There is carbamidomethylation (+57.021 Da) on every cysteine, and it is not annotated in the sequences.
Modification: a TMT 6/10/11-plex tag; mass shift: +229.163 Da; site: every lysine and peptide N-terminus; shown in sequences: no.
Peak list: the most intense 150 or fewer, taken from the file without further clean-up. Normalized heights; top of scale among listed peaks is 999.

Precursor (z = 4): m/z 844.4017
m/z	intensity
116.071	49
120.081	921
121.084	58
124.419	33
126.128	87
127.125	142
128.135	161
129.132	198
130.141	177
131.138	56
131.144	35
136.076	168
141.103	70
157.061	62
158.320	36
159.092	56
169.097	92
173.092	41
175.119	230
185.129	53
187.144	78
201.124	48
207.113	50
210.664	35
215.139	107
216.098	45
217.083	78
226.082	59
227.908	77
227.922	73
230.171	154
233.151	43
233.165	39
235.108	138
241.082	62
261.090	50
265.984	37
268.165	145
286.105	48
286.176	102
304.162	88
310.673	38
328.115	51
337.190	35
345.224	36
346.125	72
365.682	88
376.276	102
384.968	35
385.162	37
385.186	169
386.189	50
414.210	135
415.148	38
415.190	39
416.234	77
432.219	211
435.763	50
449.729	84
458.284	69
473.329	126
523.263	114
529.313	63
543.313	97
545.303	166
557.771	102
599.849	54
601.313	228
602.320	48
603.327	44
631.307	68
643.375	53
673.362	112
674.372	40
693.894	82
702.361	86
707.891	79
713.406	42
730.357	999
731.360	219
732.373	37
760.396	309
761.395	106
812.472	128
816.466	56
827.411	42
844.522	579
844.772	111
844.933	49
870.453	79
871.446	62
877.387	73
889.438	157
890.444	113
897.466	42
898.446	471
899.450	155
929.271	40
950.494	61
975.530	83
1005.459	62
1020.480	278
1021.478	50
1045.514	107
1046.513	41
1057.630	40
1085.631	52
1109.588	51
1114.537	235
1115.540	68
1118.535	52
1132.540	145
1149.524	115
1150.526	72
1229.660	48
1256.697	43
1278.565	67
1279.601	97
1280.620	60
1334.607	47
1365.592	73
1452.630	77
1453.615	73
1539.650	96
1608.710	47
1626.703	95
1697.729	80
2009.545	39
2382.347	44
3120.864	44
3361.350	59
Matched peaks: imm F (120.081), imm F 13C (121.084), reporter ion (126.128), reporter ion (127.125), reporter ion (128.135), reporter ion (129.132), reporter ion (130.141), reporter ion (131.138), reporter ion (131.144), PA-CO internal (141.103), PA internal (169.097), AT internal (173.092), y1 (175.119), LA internal (185.129), TL-CO internal (187.144), FS-CO internal (207.113), TL internal (215.139), SQ internal (216.098), SE internal (217.083), intact tag (230.171), FS internal (235.108), EM internal (261.090), LAT-H2O internal (268.165), LAT internal (286.176), y2 (304.162), SEE-H2O internal (328.115), y5 2+ (337.190), SEE internal (346.125), y3-H2O (414.210), y3-NH3 (415.190), b2 (416.234), y3 (432.219), y4 (545.303), b4 (601.313), b4 13C (602.320), y5 (673.362), y5 13C (674.372), a5 (702.361), b5 (730.357), b5 13C (731.360), y6 (760.396), y6 13C (761.395), b6 (827.411), a7 (870.453), y7 (889.438), y7 13C (890.444), b7 (898.446), b7 13C (899.450), y8 (1020.480), y8 13C (1021.478), b8 (1045.514), b8 13C (1046.513), b9-H2O (1114.537), b9-H2O 13C (1115.540), b9 (1132.540), y9 (1149.524), y9 13C (1150.526), y10 (1278.565), y11 (1365.592), y12 (1452.630), y13 (1539.650), y14 (1626.703), y15 (1697.729)
Top hit: GEGQEPAFSFLATLASSSSEEMESQLQER
Conf.: secure
Alternatives: none
Mods: only the fixed ones; Molecular formula: C140[13C]4H225N36[15N]O54S; Calculated mass: 3373.5823 Da; Mass error: -1.4 ppm; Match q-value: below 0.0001; From protein: E3 ubiquitin-protein ligase BRE1A (RNF20, Q5VTR2); Species: Homo sapiens; Order taken from the database: G1-E2, G3-Q4, F10-L14

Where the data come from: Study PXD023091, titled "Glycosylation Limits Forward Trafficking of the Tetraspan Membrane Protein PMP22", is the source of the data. Species: Homo sapiens. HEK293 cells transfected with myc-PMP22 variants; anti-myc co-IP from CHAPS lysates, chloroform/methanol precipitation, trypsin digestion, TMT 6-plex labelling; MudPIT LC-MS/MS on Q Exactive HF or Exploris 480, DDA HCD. The sample: strain: HEK293; material: cell lysate; treatment: anti-myc co-immunoprecipitation (PMP22 bait); extract: anti-myc immunoprecipitate; method: TMT 6-plex, MudPIT LC-MS/MS. Digest: trypsin. The peptide ions were fragmented by HCD.